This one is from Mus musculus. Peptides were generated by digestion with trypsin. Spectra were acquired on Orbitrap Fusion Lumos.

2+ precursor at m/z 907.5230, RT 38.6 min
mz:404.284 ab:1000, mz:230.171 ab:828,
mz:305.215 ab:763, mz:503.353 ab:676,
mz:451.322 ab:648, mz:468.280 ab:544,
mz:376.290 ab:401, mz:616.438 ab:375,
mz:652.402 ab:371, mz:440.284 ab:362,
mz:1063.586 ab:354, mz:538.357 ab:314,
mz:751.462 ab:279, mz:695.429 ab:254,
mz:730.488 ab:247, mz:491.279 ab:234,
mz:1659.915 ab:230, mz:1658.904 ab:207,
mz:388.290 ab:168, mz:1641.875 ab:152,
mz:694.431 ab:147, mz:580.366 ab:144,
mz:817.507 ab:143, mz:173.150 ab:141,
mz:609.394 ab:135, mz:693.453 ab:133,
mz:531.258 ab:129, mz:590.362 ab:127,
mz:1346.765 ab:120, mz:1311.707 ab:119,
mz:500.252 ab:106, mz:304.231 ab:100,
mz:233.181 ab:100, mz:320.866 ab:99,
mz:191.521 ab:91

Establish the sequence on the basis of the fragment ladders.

At charge 2+, a precursor m/z of 907.5230 gives a neutral mass of 1813.031 Da.

Reading from the C-terminal end, the y series starts at water plus a proton (19.018):
y1 451.322: +432.304 = K(+304.21)
y2 538.357: +87.035 = S
y3 652.402: +114.045 = N
y4 751.462: +99.060 = V
y 1311.707: +560.245 = an unassigned stretch
Subtract the last y ion from the whole peptide (MH+): 502.33 = a gap consistent with V + V, after taking off the terminal +304.21

Start at 1.007 (a proton) and follow the b series from the N-terminus:
b1 404.284: +403.277 = V with the terminal +304.21
b2 503.353: +99.069 = V
b3 616.438: +113.085 = L/I
b4 730.488: +114.050 = N
b5 817.507: +87.019 = S
b7 1063.586: +246.079 = a gap that fits D + M (order open)

Result: (+304.21)-VVLNS{246.079}VNSK(+304.21), incomplete where a mass is shown. L is written for L/I.

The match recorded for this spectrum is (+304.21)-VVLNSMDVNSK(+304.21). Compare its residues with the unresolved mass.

MD accounts for the 246.079 gap (calc. 246.067).
Peptide mass: 1813.026 Da (calculated).

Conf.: 99%
Fragment assignments:
305.215,intact tag
376.290,a1+
404.284,b1+
451.322,y1+
503.353,b2+
538.357,y2+
616.438,b3+
652.402,y3+
730.488,b4+
751.462,y4+
817.507,b5+
1063.586,b7+
1311.707,y9+